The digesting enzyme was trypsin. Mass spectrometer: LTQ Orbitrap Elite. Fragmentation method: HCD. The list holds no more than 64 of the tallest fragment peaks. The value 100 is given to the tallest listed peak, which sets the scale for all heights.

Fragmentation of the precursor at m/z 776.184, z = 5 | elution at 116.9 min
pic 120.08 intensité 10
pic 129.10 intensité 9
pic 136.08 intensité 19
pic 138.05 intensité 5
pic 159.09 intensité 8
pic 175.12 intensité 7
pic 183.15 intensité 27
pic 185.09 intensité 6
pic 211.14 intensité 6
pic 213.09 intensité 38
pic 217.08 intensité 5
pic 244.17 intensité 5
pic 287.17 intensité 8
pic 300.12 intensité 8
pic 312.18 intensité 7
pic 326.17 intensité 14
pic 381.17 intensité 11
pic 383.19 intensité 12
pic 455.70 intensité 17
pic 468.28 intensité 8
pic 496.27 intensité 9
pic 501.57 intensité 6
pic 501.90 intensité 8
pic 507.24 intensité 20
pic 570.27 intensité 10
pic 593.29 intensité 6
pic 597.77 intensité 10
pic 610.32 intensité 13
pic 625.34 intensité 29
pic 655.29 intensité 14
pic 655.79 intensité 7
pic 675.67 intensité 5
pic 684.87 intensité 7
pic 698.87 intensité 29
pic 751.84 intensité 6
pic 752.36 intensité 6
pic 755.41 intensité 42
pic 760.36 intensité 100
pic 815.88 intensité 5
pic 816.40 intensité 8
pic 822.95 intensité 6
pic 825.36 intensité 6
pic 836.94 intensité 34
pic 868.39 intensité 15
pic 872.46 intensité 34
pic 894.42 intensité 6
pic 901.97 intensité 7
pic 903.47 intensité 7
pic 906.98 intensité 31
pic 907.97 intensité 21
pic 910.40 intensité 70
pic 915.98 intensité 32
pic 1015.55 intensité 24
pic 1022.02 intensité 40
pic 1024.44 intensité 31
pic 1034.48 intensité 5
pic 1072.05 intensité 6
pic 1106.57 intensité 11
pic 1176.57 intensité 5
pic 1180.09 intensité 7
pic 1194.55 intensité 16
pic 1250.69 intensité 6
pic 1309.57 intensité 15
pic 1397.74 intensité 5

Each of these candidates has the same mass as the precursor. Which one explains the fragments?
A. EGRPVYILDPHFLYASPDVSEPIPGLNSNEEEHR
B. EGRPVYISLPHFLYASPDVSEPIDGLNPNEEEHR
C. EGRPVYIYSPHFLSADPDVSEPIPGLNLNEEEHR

B, i.e. EGRPVYISLPHFLYASPDVSEPIDGLNPNEEEHR. For the b and y ions, the match counts are 3 for A, 21 for B and 3 for C.

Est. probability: 0.99
Fragment ions: imm F (120.08), imm Y (136.08), y1 (175.12), LP-CO internal (183.15), SP internal (185.09), LP internal (211.14), PD internal (213.09), SE internal (217.08), SPD internal (300.12), y2 (312.18), PID internal (326.17), PIDG internal (383.19), y7²⁺ (455.70), y13³⁺ (507.24), y4 (570.27), y10²⁺ (597.77), PIDGLN internal (610.32), b11²⁺ (625.34), y11²⁺ (655.29), b12²⁺ (698.87), y13-NH3²⁺ (751.84), b13²⁺ (755.41), y13²⁺ (760.36), y14-H2O²⁺ (815.88), b14²⁺ (836.94), y15²⁺ (868.39), b15²⁺ (872.46), b16-H2O²⁺ (906.98), y7 (910.40), b16²⁺ (915.98), b9 (1015.55), b18²⁺ (1022.02), y8 (1024.44), b20-NH3²⁺ (1106.57), y10 (1194.55), y11 (1309.57)